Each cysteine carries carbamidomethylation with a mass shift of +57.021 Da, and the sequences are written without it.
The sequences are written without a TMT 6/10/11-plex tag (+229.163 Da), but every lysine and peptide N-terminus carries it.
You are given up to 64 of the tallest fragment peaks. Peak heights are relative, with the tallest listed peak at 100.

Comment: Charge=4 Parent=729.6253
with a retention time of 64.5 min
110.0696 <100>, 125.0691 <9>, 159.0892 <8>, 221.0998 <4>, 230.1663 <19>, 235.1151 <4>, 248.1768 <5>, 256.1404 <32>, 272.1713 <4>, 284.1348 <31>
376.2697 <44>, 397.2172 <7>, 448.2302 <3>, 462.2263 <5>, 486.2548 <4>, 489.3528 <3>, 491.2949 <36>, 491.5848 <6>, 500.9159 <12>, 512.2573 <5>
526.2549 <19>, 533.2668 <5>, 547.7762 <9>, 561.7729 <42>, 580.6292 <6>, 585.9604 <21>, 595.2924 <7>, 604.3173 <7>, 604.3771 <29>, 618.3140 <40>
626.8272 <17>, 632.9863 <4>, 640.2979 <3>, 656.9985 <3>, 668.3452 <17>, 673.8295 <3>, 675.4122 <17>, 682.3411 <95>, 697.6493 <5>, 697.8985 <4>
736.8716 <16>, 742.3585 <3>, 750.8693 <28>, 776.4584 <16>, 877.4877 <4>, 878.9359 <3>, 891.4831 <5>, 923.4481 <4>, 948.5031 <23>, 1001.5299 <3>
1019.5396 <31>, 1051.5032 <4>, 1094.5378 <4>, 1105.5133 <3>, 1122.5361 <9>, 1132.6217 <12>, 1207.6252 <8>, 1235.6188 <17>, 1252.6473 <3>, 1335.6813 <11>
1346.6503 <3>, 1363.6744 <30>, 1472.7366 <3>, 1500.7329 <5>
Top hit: RFTCEQALQHPWIAGDTALDK - 99%
PTMs: only the fixed ones | Formula: C124[13C]8H205N33[15N]2O37S | Theoretical neutral mass: 2914.5165 Da | Precursor mass error: -15.2 ppm | Matched intensity: 83% | Protein match: Calcium/calmodulin-dependent protein kinase type 1 (Camk1, Q91YS8) | Position in protein: 264-284 | Species: Mus musculus | Neutral mass: 2914.472 Da
Peak identities: immonium H = 110.0696, immonium W = 159.0892, tag ion = 230.1663, int HP = 235.1151, int PW-CO = 256.1404, int PW = 284.1348, y1 = 376.2697, int PWI = 397.2172, b5²⁺ = 462.2263, y2 = 491.2949, b10³⁺ = 500.9159, b6²⁺ = 526.2549, b11³⁺ = 533.2668, b7²⁺ = 561.7729, b12³⁺ = 595.2924, y3 = 604.3771, b8²⁺ = 618.3140, b13³⁺ = 632.9863, int PWIAGD = 640.2979, b9-NH3²⁺ = 673.8295, y4 = 675.4122, b9²⁺ = 682.3411, b10-NH3²⁺ = 742.3585, b10²⁺ = 750.8693, y5 = 776.4584, y6 = 891.4831, b5 = 923.4481, y7 = 948.5031, y8-H2O = 1001.5299, y8 = 1019.5396, b6 = 1051.5032, a7 = 1094.5378, b7-NH3 = 1105.5133, b7 = 1122.5361, y9 = 1132.6217, a8 = 1207.6252, b8 = 1235.6188, a9 = 1335.6813, b9-NH3 = 1346.6503, b9 = 1363.6744, a10 = 1472.7366, b10 = 1500.7329

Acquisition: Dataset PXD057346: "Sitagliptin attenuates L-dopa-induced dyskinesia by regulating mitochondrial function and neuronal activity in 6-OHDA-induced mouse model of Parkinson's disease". Sampled organism(s): Mus musculus. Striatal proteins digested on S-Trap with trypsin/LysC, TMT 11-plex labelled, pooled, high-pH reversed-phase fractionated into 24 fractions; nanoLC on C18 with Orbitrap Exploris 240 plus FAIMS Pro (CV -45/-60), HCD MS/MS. Experimental condition: run type: fraction series; material: striatum; mixed conditions: vehicle + L-dopa and sitagliptin + L-dopa; fraction: fraction 05. The protease here was trypsin. Fragmentation: HCD; instrument: Orbitrap Exploris 240.